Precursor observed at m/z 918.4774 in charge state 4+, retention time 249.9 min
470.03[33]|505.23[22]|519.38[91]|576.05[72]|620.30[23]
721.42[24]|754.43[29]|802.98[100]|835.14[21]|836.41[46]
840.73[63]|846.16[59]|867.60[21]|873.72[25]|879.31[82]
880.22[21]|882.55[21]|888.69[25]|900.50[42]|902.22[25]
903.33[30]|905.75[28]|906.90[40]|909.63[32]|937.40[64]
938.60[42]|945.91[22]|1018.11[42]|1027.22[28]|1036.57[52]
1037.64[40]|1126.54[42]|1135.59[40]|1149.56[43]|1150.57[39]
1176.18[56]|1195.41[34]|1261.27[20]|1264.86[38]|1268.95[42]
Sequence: (tmt)-GLQLILAVLNPETNEDEEDNVVVTDTDEK(tmt), 90%
Mods: a TMT 6/10/11-plex tag on the N-terminus and a TMT 6/10/11-plex tag on K29; Mass error: -2.0 ppm; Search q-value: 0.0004; Organism: Rattus norvegicus; Measured neutral mass: 3669.880 Da; Residues whose order the peaks leave open: G1-I5, A7-L9, P11-V21, E28-K29
Ion assignments: y2 (505.23), y3 (620.30), y4 (721.42), b5 (754.43), y5 (836.41), b6 (867.60), y6 (937.40), y7 (1036.57), y8 (1135.59), y20++ (1261.27), b10 (1264.86), b21++ (1268.95)

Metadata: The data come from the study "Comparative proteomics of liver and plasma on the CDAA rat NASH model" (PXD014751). Organism of origin: Rattus norvegicus. The sample: strain: Han Wistar (RjHan:WI); time: 12 weeks on diet; diet: CDAA and CSAA animals mixed in one TMT plex. Proteins were subjected to digestion with trypsin. The instrument in this experiment was Orbitrap Fusion Lumos; ions were fragmented by CID. MS2 resolution: low (0.5 m/z tolerance).